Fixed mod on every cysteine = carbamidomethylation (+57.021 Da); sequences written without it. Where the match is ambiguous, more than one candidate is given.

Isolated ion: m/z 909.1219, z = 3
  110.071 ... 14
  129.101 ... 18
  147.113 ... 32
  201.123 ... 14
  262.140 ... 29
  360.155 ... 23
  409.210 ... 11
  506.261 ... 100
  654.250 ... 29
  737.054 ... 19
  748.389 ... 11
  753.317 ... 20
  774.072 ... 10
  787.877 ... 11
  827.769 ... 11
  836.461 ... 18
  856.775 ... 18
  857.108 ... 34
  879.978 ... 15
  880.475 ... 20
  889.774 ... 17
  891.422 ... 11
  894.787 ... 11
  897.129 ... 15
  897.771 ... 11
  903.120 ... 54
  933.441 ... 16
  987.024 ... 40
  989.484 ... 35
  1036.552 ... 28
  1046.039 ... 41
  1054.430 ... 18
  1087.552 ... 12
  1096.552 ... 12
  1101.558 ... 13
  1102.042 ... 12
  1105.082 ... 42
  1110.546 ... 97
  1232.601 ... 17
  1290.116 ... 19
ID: (ac)-DSSGQHVDVSPTSQRLQLLEPFDK
Match confidence: 90%
Chemical formula: C117H185N33O42 | Error: +3.1 ppm | Share of listed intensity explained: 84% | Bonds covered: 13 of 23 | Protein match: Aconitate hydratase, mitochondrial (ACO2, Q99798) | Species: Homo sapiens | Residues whose order the peaks leave open: S3-Q5, D8-V9, P11-L18
Peak annotations:
  110.071 ... 14 [immonium H]
  129.101 ... 18 [y1-18]
  147.113 ... 32 [y1]
  201.123 ... 14 [unassigned]
  262.140 ... 29 [y2]
  360.155 ... 23 [internal-PFD]
  409.210 ... 11 [y3]
  506.261 ... 100 [y4]
  654.250 ... 29 [b6]
  737.054 ... 19 [unassigned]
  748.389 ... 11 [y6]
  753.317 ... 20 [b7]
  774.072 ... 10 [unassigned]
  787.877 ... 11 [unassigned]
  827.769 ... 11 [y22(3+)]
  836.461 ... 18 [y14(2+)]
  856.775 ... 18 [y23(3+)]
  857.108 ... 34 [y23(3+)+i]
  879.978 ... 15 [y15(2+)]
  880.475 ... 20 [y15(2+)+i]
  889.774 ... 17 [unassigned]
  891.422 ... 11 [unassigned]
  894.787 ... 11 [unassigned]
  897.129 ... 15 [unassigned]
  897.771 ... 11 [unassigned]
  903.120 ... 54 [precursor-18(3+)]
  933.441 ... 16 [unassigned]
  987.024 ... 40 [y17(2+)]
  989.484 ... 35 [b18(2+)]
  1036.552 ... 28 [y18(2+)]
  1046.039 ... 41 [b19(2+)]
  1054.430 ... 18 [b10]
  1087.552 ... 12 [unassigned]
  1096.552 ... 12 [unassigned]
  1101.558 ... 13 [b20-18(2+)]
  1102.042 ... 12 [b20-17(2+)]
  1105.082 ... 42 [y19(2+)]
  1110.546 ... 97 [b20(2+)]
  1232.601 ... 17 [b22(2+)]
  1290.116 ... 19 [b23(2+)]

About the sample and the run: Derived from Homo sapiens. The digesting enzyme was trypsin. Fragmented by HCD.